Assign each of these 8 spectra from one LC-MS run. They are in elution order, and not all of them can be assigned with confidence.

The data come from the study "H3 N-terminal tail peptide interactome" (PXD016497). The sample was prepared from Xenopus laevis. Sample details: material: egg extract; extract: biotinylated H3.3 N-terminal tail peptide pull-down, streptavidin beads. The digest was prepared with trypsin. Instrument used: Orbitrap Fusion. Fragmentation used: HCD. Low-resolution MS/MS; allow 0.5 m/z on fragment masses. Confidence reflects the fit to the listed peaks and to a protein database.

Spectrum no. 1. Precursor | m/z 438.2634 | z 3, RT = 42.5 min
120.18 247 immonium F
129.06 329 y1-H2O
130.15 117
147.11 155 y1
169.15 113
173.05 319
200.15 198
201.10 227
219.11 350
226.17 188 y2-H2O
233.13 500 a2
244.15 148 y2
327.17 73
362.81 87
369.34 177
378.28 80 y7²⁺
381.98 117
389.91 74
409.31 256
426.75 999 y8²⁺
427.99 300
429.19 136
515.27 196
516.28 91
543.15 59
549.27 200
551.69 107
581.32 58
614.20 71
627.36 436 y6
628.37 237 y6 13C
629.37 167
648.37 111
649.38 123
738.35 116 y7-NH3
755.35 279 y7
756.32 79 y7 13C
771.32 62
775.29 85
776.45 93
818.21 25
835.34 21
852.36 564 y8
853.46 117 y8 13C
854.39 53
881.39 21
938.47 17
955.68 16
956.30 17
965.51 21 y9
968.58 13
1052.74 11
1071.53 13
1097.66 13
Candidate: LFSLPQGGRLPK 98%

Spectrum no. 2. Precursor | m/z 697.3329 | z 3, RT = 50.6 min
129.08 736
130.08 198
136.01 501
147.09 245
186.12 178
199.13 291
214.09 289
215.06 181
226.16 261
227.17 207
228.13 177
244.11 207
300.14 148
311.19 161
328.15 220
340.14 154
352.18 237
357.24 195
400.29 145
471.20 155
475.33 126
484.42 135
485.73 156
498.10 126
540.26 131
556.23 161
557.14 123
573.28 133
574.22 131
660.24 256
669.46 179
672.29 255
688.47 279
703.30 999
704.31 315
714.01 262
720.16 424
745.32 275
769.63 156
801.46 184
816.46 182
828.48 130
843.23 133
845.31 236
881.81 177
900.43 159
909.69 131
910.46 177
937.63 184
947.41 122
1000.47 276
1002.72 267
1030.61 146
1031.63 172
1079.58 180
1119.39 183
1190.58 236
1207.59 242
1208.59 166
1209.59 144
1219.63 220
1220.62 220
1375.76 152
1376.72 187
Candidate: not identified

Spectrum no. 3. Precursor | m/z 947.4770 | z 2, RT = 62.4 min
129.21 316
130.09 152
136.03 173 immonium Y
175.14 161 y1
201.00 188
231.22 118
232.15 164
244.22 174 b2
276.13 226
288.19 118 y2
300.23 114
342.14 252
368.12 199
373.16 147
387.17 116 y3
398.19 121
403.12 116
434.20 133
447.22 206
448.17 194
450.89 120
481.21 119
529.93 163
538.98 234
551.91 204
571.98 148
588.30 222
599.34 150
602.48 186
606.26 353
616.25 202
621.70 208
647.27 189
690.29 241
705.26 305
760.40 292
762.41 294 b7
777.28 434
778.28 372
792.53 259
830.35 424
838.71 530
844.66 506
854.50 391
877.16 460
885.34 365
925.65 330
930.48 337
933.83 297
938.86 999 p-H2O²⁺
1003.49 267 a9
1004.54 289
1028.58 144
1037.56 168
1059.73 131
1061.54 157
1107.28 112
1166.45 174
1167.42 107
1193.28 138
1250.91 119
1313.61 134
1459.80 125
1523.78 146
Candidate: ENLNGCMIRYAAGNVLR 30%

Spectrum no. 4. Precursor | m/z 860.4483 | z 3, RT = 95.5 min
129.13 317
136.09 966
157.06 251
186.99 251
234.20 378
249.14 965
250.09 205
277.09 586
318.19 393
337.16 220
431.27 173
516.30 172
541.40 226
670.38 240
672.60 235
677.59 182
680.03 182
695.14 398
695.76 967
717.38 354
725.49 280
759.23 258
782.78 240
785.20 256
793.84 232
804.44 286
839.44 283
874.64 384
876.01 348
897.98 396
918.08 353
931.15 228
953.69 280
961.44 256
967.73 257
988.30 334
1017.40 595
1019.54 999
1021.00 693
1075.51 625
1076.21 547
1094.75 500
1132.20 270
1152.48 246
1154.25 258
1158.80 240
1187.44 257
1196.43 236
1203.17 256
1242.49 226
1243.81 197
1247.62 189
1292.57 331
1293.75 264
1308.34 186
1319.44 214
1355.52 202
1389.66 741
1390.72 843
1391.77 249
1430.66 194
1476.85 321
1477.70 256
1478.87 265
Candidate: unassigned

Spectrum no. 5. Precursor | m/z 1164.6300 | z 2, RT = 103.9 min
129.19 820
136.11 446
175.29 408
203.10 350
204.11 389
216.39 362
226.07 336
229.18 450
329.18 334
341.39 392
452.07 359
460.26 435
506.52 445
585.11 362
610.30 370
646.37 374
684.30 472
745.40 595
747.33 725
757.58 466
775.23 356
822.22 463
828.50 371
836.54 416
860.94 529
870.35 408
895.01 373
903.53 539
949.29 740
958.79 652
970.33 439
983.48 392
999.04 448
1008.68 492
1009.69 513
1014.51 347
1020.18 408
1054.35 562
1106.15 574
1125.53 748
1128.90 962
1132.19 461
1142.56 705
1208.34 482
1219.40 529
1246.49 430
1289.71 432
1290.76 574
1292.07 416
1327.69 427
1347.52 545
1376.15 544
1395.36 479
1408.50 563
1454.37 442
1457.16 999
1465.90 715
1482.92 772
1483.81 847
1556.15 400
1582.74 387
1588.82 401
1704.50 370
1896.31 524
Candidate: unassigned

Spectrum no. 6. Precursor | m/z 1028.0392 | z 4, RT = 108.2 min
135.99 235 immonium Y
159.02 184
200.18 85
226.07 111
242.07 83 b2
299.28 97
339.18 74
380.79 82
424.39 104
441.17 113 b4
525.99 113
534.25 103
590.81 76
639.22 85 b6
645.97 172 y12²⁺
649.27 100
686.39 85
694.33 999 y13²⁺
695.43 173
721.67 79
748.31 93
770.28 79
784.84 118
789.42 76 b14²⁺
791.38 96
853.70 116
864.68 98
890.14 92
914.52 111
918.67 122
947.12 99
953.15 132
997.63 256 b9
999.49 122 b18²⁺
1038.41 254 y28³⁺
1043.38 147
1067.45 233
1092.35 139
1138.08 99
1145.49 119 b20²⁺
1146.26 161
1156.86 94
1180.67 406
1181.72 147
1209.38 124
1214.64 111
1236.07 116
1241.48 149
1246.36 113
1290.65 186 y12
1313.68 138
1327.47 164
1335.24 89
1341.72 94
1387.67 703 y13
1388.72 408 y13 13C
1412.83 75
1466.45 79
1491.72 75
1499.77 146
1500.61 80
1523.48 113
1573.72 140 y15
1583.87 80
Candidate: LQAQVVQETIIPKEPPPEYEFVADPPSISAFDLDVVK 90%

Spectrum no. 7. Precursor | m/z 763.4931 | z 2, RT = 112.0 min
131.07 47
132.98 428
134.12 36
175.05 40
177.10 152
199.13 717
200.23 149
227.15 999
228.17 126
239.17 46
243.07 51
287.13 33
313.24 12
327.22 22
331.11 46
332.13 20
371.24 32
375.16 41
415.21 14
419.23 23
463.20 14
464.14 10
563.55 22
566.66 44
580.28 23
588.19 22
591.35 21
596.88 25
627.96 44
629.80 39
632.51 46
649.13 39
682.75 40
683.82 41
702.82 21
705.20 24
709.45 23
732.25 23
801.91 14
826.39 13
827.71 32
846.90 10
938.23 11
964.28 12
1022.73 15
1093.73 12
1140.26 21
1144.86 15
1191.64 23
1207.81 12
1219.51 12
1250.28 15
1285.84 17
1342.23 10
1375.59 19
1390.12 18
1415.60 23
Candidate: not identified

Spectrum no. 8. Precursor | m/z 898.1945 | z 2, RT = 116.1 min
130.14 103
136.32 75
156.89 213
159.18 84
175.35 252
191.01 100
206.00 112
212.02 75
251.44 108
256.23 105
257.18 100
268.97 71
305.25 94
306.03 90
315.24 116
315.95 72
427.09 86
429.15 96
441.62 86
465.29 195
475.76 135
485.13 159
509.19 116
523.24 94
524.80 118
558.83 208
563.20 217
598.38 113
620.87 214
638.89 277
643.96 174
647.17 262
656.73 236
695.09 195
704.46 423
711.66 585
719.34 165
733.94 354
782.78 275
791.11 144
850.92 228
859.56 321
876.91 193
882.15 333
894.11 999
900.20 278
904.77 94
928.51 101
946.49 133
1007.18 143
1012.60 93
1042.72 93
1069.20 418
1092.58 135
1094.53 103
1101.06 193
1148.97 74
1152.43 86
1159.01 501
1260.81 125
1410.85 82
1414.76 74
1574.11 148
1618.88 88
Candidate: unknown